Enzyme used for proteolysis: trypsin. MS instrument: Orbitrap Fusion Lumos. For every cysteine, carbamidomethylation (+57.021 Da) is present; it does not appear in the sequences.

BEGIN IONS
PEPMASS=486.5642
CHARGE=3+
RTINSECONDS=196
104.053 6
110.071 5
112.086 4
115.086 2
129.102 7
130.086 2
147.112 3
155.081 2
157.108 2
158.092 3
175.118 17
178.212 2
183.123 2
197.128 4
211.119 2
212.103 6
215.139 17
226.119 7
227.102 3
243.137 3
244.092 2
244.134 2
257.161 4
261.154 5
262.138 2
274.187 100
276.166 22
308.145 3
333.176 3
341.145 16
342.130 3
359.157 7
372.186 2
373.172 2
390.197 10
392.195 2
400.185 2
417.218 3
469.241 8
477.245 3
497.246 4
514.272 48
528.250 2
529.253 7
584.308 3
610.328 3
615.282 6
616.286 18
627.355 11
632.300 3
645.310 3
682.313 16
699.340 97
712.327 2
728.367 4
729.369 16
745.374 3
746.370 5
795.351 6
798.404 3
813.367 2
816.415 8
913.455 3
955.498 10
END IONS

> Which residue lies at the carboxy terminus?
Arginine (R)

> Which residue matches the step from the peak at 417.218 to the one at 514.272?
Between the peaks lies a gap of 97.054, matching proline (P), for which the residue mass is 97.053.

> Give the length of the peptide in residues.
12 residues in total.

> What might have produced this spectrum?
{"KNPEDQTMPQNR": "confident"}

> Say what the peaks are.
514.27,y4
175.12,y1
469.24,b4
226.12,b2-17
795.35,b7-18
104.05,imm M
746.37,y6
112.09,imm R-17
497.25,y4-17
158.09,y1-17
417.22,y3
645.31,y5
157.11,y1-18
712.33,b6
813.37,b7